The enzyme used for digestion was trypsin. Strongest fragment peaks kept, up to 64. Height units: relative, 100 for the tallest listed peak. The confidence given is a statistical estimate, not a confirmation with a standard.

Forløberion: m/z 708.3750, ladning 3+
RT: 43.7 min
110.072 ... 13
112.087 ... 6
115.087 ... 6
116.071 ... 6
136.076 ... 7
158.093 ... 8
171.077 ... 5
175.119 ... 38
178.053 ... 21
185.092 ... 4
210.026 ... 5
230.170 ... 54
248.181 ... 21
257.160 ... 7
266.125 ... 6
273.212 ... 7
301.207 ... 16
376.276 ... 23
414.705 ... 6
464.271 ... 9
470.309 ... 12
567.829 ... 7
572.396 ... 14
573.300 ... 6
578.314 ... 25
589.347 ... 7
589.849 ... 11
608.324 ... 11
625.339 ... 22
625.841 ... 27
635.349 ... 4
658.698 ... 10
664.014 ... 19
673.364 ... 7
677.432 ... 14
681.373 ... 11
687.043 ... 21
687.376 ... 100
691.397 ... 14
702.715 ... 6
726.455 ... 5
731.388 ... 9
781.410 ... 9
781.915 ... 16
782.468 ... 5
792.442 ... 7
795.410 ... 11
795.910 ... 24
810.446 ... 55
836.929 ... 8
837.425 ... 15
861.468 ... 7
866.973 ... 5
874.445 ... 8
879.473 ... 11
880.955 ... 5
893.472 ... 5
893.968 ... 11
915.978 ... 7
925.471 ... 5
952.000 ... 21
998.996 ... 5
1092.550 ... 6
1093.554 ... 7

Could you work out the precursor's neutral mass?
2122.103 Da. Working: subtract the proton mass 1.00728 from the m/z, then multiply by 3.

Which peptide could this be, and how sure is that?
1. [+229.1629]-AYNLTSVRDPNEM[+15.9949]LVR (very strong, 99%)

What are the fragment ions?
112.09 imm(R-NH3); 136.08 imm(Y); 158.09 y1-NH3+; 175.12 y1+; 230.17 whole tag; 257.16 y2-NH3+; 273.21 a1+; 301.21 b1+; 464.27 b2+; 470.31 y4-CH4SO+; 567.83 b8++; 578.31 b3+; 625.34 b9++; 625.84 b9++ isotope; 687.04 precursor-CH4SO+++; 691.40 b4+; 792.44 b5+; 795.41 b12++; 810.45 y7-CH4SO+; 861.47 b6-H2O+; 874.45 y7+; 879.47 b6+; 925.47 b14++